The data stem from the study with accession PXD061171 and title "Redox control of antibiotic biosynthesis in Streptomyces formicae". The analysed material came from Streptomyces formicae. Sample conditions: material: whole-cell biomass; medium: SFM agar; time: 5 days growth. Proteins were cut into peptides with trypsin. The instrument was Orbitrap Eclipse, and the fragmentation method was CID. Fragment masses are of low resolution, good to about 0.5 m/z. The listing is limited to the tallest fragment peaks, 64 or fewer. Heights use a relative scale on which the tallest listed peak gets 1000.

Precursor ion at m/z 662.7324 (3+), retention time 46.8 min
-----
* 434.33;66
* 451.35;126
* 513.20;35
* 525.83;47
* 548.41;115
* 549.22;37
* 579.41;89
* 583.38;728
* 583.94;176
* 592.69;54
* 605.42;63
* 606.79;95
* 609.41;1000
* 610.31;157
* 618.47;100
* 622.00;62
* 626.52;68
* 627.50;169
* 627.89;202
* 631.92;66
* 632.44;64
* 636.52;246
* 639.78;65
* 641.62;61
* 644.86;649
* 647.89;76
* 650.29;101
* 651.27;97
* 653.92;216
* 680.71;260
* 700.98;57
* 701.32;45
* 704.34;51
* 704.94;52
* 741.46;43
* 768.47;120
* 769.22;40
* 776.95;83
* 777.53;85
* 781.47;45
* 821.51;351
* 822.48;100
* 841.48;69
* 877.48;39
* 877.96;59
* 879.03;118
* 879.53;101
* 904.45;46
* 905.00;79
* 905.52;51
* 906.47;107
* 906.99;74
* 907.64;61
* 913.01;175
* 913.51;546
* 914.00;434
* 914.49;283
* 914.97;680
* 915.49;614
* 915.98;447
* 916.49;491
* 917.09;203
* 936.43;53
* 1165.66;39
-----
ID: [TMTpro]-EAIK[TMTpro]DGNAQK[TMTpro], probability 90%
Mods: a TMTpro tag on the N-terminus, a TMTpro tag on K4 and a TMTpro tag on K10 | Precursor mass error: +1.3 ppm | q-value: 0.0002 | Protein: Putative lipoprotein (KY5_3735, A0A291QBB2) | Position in protein: 137-146 | Species: Streptomyces formicae | Neutral mass: 1985.175 Da | Stretches of unproven order: G6-N7
Assignments:
-----
* 434.33;66 = n/a
* 451.35;126 = y1
* 513.20;35 = n/a
* 525.83;47 = b4(2+)
* 548.41;115 = n/a
* 549.22;37 = n/a
* 579.41;89 = y2
* 583.38;728 = b5(2+)
* 583.94;176 = n/a
* 592.69;54 = n/a
* 605.42;63 = n/a
* 606.79;95 = n/a
* 609.41;1000 = n/a
* 610.31;157 = n/a
* 618.47;100 = b3
* 622.00;62 = n/a
* 626.52;68 = n/a
* 627.50;169 = n/a
* 627.89;202 = n/a
* 631.92;66 = n/a
* 632.44;64 = y3-H2O
* 636.52;246 = n/a
* 639.78;65 = n/a
* 641.62;61 = n/a
* 644.86;649 = n/a
* 647.89;76 = n/a
* 650.29;101 = y3
* 651.27;97 = n/a
* 653.92;216 = n/a
* 680.71;260 = n/a
* 700.98;57 = n/a
* 701.32;45 = n/a
* 704.34;51 = b8(2+)
* 704.94;52 = n/a
* 741.46;43 = y8(2+)
* 768.47;120 = n/a
* 769.22;40 = n/a
* 776.95;83 = y9(2+)
* 777.53;85 = n/a
* 781.47;45 = n/a
* 821.51;351 = y5
* 822.48;100 = y5 M+1
* 841.48;69 = n/a
* 877.48;39 = n/a
* 877.96;59 = n/a
* 879.03;118 = n/a
* 879.53;101 = n/a
* 904.45;46 = n/a
* 905.00;79 = n/a
* 905.52;51 = n/a
* 906.47;107 = n/a
* 906.99;74 = n/a
* 907.64;61 = n/a
* 913.01;175 = n/a
* 913.51;546 = n/a
* 914.00;434 = n/a
* 914.49;283 = n/a
* 914.97;680 = n/a
* 915.49;614 = n/a
* 915.98;447 = n/a
* 916.49;491 = n/a
* 917.09;203 = n/a
* 936.43;53 = y6
* 1165.66;39 = b5
-----